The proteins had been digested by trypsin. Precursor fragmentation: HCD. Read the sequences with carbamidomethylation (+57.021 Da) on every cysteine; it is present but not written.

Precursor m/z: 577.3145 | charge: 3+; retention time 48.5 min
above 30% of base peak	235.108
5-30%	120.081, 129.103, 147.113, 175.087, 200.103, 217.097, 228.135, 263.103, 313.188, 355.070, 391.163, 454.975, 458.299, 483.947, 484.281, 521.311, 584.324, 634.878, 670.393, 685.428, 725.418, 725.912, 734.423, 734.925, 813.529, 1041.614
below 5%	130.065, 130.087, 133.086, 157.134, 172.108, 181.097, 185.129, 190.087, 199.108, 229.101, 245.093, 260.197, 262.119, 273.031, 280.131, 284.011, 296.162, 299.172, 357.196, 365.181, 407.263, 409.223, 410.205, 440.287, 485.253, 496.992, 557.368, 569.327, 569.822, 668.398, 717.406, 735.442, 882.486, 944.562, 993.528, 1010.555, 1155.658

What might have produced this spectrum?
1. DFQALNPMKQVPTLK	0.99

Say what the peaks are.
imm(F) at 120.081 | y1-H2O at 129.103 | y1-NH3 at 130.087 | y1 at 147.113 | AL-CO internal at 157.134 | QA-CO internal at 172.108 | PT-H2O internal at 181.097 | AL internal at 185.129 | PT internal at 199.108 | QA internal at 200.103 | LN internal at 228.135 | PM internal at 229.101 | a2 at 235.108 | b2-H2O at 245.093 | y2 at 260.197 | b2 at 263.103 | ALN internal at 299.172 | QAL internal at 313.188 | PMK internal at 357.196 | b3 at 391.163 | y7^2+ at 407.263 | y4-H2O at 440.287 | y4 at 458.299 | PMKQ internal at 485.253 | y9^2+ at 521.311 | y5 at 557.368 | y10-H2O^2+ at 569.327 | y10-NH3^2+ at 569.822 | PMKQV internal at 584.324 | y11^2+ at 634.878 | y6-NH3 at 668.398 | y12^2+ at 670.393 | y6 at 685.428 | y13-H2O^2+ at 725.418 | y13-NH3^2+ at 725.912 | y13^2+ at 734.423 | y13^2+ 13C at 734.925 | y8 at 944.562 | y9 at 1041.614 | y10 at 1155.658

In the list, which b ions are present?
b2 and b3.